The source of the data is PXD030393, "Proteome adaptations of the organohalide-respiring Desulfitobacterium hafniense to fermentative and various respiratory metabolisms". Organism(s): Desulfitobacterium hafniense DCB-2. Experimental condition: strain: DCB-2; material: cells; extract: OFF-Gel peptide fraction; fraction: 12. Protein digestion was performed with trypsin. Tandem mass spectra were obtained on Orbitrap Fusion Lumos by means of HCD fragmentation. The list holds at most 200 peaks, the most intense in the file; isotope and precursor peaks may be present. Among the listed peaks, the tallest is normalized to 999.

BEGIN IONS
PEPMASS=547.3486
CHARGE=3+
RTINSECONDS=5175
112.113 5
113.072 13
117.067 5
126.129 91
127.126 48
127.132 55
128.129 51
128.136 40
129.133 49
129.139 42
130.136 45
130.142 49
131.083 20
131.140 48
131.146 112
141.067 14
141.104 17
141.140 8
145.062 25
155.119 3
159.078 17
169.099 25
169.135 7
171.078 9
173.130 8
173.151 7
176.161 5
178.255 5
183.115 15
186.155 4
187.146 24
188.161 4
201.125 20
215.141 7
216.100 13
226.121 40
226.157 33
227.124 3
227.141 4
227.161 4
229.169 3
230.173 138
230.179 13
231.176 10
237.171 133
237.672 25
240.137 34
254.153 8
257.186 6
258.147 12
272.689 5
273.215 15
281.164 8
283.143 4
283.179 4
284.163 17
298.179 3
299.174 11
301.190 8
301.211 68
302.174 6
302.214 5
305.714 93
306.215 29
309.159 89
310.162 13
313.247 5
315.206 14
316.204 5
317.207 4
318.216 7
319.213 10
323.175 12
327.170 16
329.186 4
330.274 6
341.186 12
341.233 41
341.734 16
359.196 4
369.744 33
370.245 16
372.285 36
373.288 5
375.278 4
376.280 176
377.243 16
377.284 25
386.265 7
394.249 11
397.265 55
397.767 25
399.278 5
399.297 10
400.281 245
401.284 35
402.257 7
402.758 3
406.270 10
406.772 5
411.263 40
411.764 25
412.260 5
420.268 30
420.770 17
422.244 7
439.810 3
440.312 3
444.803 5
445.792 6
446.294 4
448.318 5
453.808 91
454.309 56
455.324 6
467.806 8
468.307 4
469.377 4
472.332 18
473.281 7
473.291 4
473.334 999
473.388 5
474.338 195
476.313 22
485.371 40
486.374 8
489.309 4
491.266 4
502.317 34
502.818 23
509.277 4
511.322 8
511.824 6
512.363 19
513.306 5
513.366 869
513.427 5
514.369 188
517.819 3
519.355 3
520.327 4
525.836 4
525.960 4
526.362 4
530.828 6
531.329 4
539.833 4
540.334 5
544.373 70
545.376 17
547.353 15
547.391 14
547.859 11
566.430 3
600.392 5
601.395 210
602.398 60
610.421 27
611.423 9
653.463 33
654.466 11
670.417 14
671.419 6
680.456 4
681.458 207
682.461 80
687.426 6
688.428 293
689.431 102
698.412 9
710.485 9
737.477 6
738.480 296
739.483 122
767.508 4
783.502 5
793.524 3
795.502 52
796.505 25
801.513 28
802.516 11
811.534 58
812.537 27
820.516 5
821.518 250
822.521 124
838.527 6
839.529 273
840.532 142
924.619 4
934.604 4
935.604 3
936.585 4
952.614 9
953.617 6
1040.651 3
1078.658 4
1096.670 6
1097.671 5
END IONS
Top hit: [TMT6plex]-AVLPAGTLSGAPK[TMT6plex]
Confidence: 0.99
PTMs: a TMT 6/10/11-plex tag on the N-terminus and a TMT 6/10/11-plex tag on K13 | Elemental formula: C69[13C]8H132N16[15N]2O20 | Monoisotopic mass: 1639.0074 Da | Precursor mass error: +10.1 ppm | Backbone bonds with an ion: 12 of 12 | Protein match: Anthranilate synthase (Dhaf_4375, B8FVH8) | Species: Desulfitobacterium hafniense | Neutral mass: 1639.024 Da | Residues the ladder does not order: none
Interpreted peaks: [(376.28, "y1"), (473.33, "y2"), (237.17, "y2^2"), (544.37, "y3"), (272.69, "y3^2"), (601.40, "y4"), (688.43, "y5"), (801.51, "y6"), (670.42, "y12^2"), (301.21, "b1"), (400.28, "b2"), (513.37, "b3"), (610.42, "b4"), (681.46, "b5"), (738.48, "b6"), (839.53, "b7"), (952.61, "b8"), (1096.67, "b10"), (455.32, "y2-H2O"), (526.36, "y3-H2O"), (783.50, "y6-H2O"), (821.52, "b7-H2O"), (934.60, "b8-H2O"), (1078.66, "b10-H2O"), (273.22, "a1"), (372.29, "a2"), (485.37, "a3"), (653.46, "a5"), (710.49, "a6"), (811.53, "a7"), (924.62, "a8"), (547.35, "precursor^3"), (820.52, "precursor^2"), (117.07, "SG-CO internal"), (131.08, "GT-CO internal"), (141.07, "GT-H2O internal"), (141.10, "PA-CO internal"), (145.06, "SG internal"), (159.08, "GT internal"), (169.10, "PA internal"), (173.13, "LS-CO internal"), (183.12, "LS-H2O internal"), (187.15, "TL-CO internal"), (201.13, "LS internal"), (215.14, "TL internal"), (216.10, "SGA internal"), (226.12, "PAG internal"), (240.14, "LSG-H2O internal"), (258.15, "LSG internal"), (284.16, "TLS-H2O internal"), (302.17, "TLS internal"), (327.17, "PAGT internal"), (329.19, "LSGA internal"), (359.20, "GTLS internal"), (230.17, "cleaved tag"), (126.13, "reporter"), (127.13, "reporter"), (127.13, "reporter"), (128.13, "reporter"), (128.14, "reporter"), (129.13, "reporter"), (129.14, "reporter"), (130.14, "reporter"), (130.14, "reporter"), (131.14, "reporter"), (131.15, "reporter"), (227.12, "PAG internal iso1"), (231.18, "cleaved tag iso1"), (237.67, "y2^2 iso1"), (302.21, "b1 iso1"), (373.29, "a2 iso1"), (377.28, "y1 iso1"), (401.28, "b2 iso1"), (474.34, "y2 iso1"), (486.37, "a3 iso1"), (514.37, "b3 iso1"), (545.38, "y3 iso1"), (602.40, "y4 iso1"), (611.42, "b4 iso1"), (654.47, "a5 iso1"), (682.46, "b5 iso1"), (689.43, "y5 iso1"), (739.48, "b6 iso1"), (802.52, "y6 iso1"), (812.54, "a7 iso1"), (822.52, "b7-H2O iso1"), (840.53, "b7 iso1"), (935.60, "b8-H2O iso1"), (953.62, "b8 iso1"), (1097.67, "b10 iso1")]